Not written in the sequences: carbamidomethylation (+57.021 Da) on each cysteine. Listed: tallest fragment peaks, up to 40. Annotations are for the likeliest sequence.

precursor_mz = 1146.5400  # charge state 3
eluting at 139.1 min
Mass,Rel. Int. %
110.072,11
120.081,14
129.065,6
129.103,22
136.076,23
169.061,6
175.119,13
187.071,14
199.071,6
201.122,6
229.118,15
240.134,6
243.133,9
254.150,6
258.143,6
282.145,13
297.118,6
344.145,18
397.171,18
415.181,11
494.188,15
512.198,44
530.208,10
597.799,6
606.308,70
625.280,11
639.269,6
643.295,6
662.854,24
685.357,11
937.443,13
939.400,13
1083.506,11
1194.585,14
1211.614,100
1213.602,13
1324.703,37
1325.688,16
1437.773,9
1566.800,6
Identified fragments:
ion	m/z
y6	685.357
y11	1211.614
y11++	606.308
y12 +L	1324.703
y12++	662.854
y13 +I	1437.773
y14 +E	1566.800
b2 +EG	187.071
b4 +LD	415.181
b5 +D	530.208
b6 +L	643.295
y1-H2O	129.103
y2-NH3	258.143
y11-NH3	1194.585
y11-NH3++	597.799
b2-H2O	169.061
b3-H2O	282.145
b4-H2O	397.171
b5-H2O	512.198
b6-H2O	625.280
b9-H2O	939.400
int. LD-CO	201.122
int. LD	229.118
int. LE	243.133
int. LDD	344.145
Peptide: EGLDDLENAEEEGQENVEILPSGERPQANQK, probability 90%
Modified residues: none
Elemental formula: C141H225N41O59
Theoretical neutral mass: 3436.5866 Da
Intensity explained: 75%
Cleavages seen: 9 of 30
Protein: DNA-directed RNA polymerases I, II, and III subunit RPABC2 (POLR2F, P61218)
Taxon: Homo sapiens
Residues the ladder does not order: E1-G2, L3-D4, E7-V17, P21-R25, P26-K31

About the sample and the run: Organism: Homo sapiens. Conditions of this sample: material: peripheral blood mononuclear cells; treatment: inflammatory stimulation; extract: nuclear proteins; method: Q Exactive LC-MS/MS. These are HCD spectra.